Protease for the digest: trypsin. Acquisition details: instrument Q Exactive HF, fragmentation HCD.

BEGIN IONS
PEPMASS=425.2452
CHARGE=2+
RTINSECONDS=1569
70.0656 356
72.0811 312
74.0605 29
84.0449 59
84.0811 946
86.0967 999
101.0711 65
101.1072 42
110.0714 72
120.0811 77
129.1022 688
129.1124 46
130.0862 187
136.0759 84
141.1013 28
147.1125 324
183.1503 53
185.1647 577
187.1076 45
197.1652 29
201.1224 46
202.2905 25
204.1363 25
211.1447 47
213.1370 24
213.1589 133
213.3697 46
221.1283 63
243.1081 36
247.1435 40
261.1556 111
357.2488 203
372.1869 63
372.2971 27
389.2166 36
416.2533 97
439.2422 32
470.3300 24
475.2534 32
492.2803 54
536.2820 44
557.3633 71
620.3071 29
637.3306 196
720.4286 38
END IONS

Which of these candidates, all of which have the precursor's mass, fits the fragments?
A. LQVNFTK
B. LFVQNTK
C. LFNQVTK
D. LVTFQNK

D

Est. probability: 0.99
Peak assignments: 86.0967 (imm L/I), 84.0811 (imm K-NH3), 129.1022 (y1-H2O), 185.1647 (a2), 147.1125 (y1), 72.0811 (imm V), 637.3306 (y5), 130.0862 (y1-NH3), 213.1589 (b2), 261.1556 (y2), 120.0811 (imm F), 101.0711 (imm Q), 372.1869 (y3-NH3), 84.0449 (imm Q-NH3), 201.1224 (int. VT), 536.2820 (y4), 101.1072 (imm K), 389.2166 (y3), 243.1081 (int. QN), 74.0605 (imm T), 620.3071 (y5-NH3)